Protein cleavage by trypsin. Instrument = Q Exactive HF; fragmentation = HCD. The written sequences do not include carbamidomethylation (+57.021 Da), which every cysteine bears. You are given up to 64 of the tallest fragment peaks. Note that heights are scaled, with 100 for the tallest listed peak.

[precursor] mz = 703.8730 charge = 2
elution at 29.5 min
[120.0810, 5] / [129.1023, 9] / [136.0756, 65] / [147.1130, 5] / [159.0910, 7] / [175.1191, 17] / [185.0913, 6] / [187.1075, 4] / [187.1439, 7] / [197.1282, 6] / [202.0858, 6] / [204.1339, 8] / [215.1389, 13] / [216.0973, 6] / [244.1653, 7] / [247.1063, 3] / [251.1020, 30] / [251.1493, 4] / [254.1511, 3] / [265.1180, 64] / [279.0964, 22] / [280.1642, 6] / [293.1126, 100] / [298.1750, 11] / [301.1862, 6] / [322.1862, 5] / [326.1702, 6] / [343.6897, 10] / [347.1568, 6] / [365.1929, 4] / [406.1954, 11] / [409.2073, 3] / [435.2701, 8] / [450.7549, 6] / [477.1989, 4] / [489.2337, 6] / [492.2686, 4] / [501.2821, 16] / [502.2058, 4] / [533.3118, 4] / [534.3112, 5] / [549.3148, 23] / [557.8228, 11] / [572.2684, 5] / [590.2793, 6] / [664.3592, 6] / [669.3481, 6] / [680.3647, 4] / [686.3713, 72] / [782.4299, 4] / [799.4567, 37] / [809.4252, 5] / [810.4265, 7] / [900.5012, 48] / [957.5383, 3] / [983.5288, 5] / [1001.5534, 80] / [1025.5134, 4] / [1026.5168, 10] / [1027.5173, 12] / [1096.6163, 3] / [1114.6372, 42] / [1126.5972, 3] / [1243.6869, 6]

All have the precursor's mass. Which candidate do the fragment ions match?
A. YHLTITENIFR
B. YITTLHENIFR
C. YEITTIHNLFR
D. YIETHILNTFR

It's C: YEITTIHNLFR.

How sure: 0.99
Fragment ions: 120.0810 imm F, 136.0756 imm Y, 175.1191 y1, 187.1439 internal-IT-CO, 197.1282 internal-IT-H2O, 215.1389 internal-IT, 251.1493 internal-IH, 265.1180 a2, 293.1126 b2, 322.1862 y2, 343.6897 y5(2+), 365.1929 internal-IHN, 406.1954 b3, 435.2701 y3, 450.7549 y7(2+), 489.2337 b4-H2O, 492.2686 y8-H2O(2+), 501.2821 y8(2+), 549.3148 y4, 557.8228 y9(2+), 590.2793 b5-H2O, 669.3481 y5-NH3, 686.3713 y5, 782.4299 y6-NH3, 799.4567 y6, 900.5012 y7, 983.5288 y8-H2O, 1001.5534 y8, 1096.6163 y9-H2O, 1114.6372 y9, 1243.6869 y10